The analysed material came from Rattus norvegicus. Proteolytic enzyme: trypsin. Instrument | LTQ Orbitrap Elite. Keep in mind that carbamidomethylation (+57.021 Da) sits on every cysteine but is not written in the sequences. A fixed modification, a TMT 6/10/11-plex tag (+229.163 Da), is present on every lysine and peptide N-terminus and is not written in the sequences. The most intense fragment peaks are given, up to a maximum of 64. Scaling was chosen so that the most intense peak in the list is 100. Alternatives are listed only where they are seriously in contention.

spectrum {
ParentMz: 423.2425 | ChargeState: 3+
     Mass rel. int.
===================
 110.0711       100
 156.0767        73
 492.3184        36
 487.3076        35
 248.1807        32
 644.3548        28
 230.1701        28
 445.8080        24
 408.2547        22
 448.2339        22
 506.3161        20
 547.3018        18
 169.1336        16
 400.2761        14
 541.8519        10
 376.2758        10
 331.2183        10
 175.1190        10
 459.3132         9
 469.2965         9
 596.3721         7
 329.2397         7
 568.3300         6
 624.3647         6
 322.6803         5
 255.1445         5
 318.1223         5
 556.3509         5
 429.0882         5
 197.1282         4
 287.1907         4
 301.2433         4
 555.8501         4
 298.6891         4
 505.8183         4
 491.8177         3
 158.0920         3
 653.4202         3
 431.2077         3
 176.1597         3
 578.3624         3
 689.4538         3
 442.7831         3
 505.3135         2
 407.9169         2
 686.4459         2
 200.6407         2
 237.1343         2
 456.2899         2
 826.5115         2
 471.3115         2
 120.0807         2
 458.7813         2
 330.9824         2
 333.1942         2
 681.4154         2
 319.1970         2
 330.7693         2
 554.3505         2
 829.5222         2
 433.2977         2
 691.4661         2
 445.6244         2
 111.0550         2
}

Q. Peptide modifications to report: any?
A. The answer is no.

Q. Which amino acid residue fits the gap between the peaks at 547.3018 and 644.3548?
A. A difference of 97.0530 is observed; it matches proline (P), residue mass 97.0528.

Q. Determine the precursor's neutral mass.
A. Taking the proton mass 1.00728 off the m/z and then multiplying by 3 gives 1266.706 Da.

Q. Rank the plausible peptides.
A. VASHPVLCR
Est. probability: 0.99

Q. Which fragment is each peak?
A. 175.12 y1 +R | 448.23 y3 +LC | 547.30 y4 +V | 644.35 y5 +P | 322.68 y5^2 | 329.24 b1 +V | 400.28 b2 +A | 487.31 b3 +S | 624.36 b4 +H | 158.09 y1-17 | 318.12 y2-17 | 431.21 y3-17 | 469.30 b3-18 | 301.24 a1 | 459.31 a3 | 596.37 a4 | 169.13 PV-28 internal | 197.13 PV internal | 110.07 imm H | 230.17 tag ion

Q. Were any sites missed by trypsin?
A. Missed sites: 0.

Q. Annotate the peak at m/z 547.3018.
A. Ion: y4. m/z: 547.3018. Corresponds to the last 4 residues (VLCR), charge 1+.

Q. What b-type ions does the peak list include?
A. b1, b2, b3 and b4.